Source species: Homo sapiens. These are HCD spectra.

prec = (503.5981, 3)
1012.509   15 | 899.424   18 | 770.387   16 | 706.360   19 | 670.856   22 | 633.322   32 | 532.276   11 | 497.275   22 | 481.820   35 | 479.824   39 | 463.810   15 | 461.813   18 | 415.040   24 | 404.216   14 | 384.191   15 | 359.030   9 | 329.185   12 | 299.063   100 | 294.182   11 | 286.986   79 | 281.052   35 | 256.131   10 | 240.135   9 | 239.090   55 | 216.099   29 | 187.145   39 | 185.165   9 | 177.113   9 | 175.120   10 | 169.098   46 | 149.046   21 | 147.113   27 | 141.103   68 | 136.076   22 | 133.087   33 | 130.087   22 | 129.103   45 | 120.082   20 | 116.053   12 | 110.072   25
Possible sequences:
1) PASQILEHTQGAEK (high)
PTMs: none
Theoretical neutral mass: 1507.7631 Da
Precursor mass error: +6.2 ppm
Explained intensity: 41%
Observed mass: 1507.772 Da
Stretches of unproven order: G11-E13
Assignments: 141.103 a2, 169.098 b2, 129.103 y1-H2O, 633.322 y6, 147.113 y1, 110.072 Imm-H, 497.275 b5, 670.856 y12^2+, 130.087 y1-NH3, 706.360 y13^2+, 899.424 y8, 770.387 y7, 1012.509 y9, 384.191 b4, 404.216 y4, 329.185 y3-H2O, 532.276 y5, 256.131 b3